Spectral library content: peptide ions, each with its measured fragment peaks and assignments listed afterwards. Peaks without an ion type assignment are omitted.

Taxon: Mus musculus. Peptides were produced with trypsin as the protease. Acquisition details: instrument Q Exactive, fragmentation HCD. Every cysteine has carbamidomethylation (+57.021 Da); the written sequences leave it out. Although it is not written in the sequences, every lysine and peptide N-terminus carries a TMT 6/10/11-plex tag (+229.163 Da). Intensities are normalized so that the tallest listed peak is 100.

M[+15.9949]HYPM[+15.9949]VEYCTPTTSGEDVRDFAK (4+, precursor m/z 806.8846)
136.076 52 <imm Y>
171.113 9 <int(TP-CO)>
181.097 33 <int(TP-H2O)>
199.108 7 <int(TP)>
230.171 79 <whole tag>
245.096 43 <int(PM[+15.9949])>
339.168 30 <b3(2+)>
344.164 17 <int(PM[+15.9949]V)>
376.276 27 <y1>
377.206 14 <b1>
387.694 16 <b4(2+)>
447.314 15 <y2>
450.267 56 <b2-CH4SO>
461.213 55 <b5(2+)>
473.207 11 <int(PM[+15.9949]VE)>
482.793 100 <y6(2+)>
510.746 16 <b6(2+)>
514.265 45 <b2>
575.268 25 <b7(2+)>
594.383 23 <y3>
613.331 54 <b3-CH4SO>
633.337 11 <y9(2+)>
649.333 16 <a3>
676.855 12 <y10(2+)>
677.328 64 <b3>
709.408 16 <y4>
727.378 12 <y11(2+)>
727.880 15 <y11(2+) isotope>
817.425 8 <y13-H2O(2+)>
826.429 69 <y13(2+)>
876.953 15 <y14(2+)>
964.579 16 <y6>
Assignment confidence: secure, 99%

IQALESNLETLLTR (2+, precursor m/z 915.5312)
158.092 4 <y1-NH3>
175.119 19 <y1>
215.139 6 <int(TL)>
230.170 100 <whole tag>
243.134 4 <int(LE)>
259.140 6 <y2-NH3>
276.167 4 <y2>
315.259 28 <a1>
328.221 4 <int(TLL)>
343.254 36 <b1>
443.318 6 <a2>
471.313 38 <b2>
502.335 3 <y4>
514.355 8 <a3>
542.350 22 <b3>
603.382 16 <y5>
655.434 18 <b4>
784.476 14 <b5>
871.506 6 <b6>
907.023 6 <precursor-NH3(2+)>
985.550 11 <b7>
1046.583 11 <y9>
1098.638 3 <b8>
1175.625 7 <y10>
1227.672 3 <b9>
1288.710 6 <y11>
1359.750 5 <y12>
1360.753 6 <y12 isotope>
1470.785 6 <y13-NH3>
1487.805 6 <y13>
1488.811 8 <y13 isotope>
Assignment confidence: secure, 99%

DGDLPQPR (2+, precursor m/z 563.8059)
101.071 6 <imm Q>
112.087 7 <imm R-NH3>
158.092 10 <y1-NH3>
175.119 16 <y1>
226.119 14 <int(PQ)>
230.170 29 <whole tag>
255.145 40 <y2-NH3>
272.172 18 <y2>
345.197 13 <b1>
402.218 7 <b2>
480.257 5 <y4-NH3>
497.283 15 <y4>
517.245 100 <b3>
593.342 4 <y5-NH3>
610.367 75 <y5>
630.329 47 <b4>
727.383 4 <b5>
782.416 14 <y7>
827.445 5 <a6>
855.438 10 <b6>
Assignment confidence: secure, 99%

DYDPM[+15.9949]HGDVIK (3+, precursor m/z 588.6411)
110.072 79 <imm H>
167.093 3 <int(HG-CO)>
195.088 10 <int(HG)>
230.170 41 <whole tag>
245.095 4 <int(PM[+15.9949])>
310.115 9 <int(HGD)>
345.197 18 <b1>
376.276 52 <y1>
409.183 2 <int(HGDV)>
449.272 14 <y6(2+)>
480.266 8 <a2>
489.361 32 <y2>
508.260 11 <b2>
595.293 3 <a3>
605.277 3 <b3-H2O>
623.288 100 <b3>
703.456 11 <y4>
720.341 6 <b4>
760.478 25 <y5>
803.378 15 <b5-CH4SO>
867.376 5 <b5>
897.532 4 <y6>
898.537 4 <y6 isotope>
Assignment confidence: secure, 99%

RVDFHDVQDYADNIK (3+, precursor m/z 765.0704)
101.071 2 <imm Q>
110.072 23 <imm H>
120.081 4 <imm F>
136.076 9 <imm Y>
230.170 52 <whole tag>
244.093 3 <int(QD)>
253.093 6 <int(HD)>
285.134 9 <int(FH)>
300.687 34 <b3(2+)>
374.221 2 <b4(2+)>
376.275 55 <y1>
386.270 7 <b1>
400.161 6 <int(DFH)>
442.750 16 <b5(2+)>
489.359 13 <y2>
491.259 5 <b6-H2O(2+)>
491.751 16 <b6-NH3(2+)>
500.264 100 <b6(2+)>
549.798 11 <b7(2+)>
583.340 13 <b3-NH3>
586.376 2 <y3-NH3>
600.366 32 <b3>
603.402 24 <y3>
613.827 10 <b8(2+)>
662.336 5 <b9-H2O(2+)>
662.828 6 <b9-NH3(2+)>
671.341 30 <b9(2+)>
718.427 12 <y4>
730.412 6 <b4-NH3>
747.432 4 <b4>
789.465 10 <y5>
856.499 2 <a5>
884.491 5 <b5>
952.529 9 <y6>
999.520 9 <b6>
1067.548 4 <y7>
Assignment confidence: secure, 99%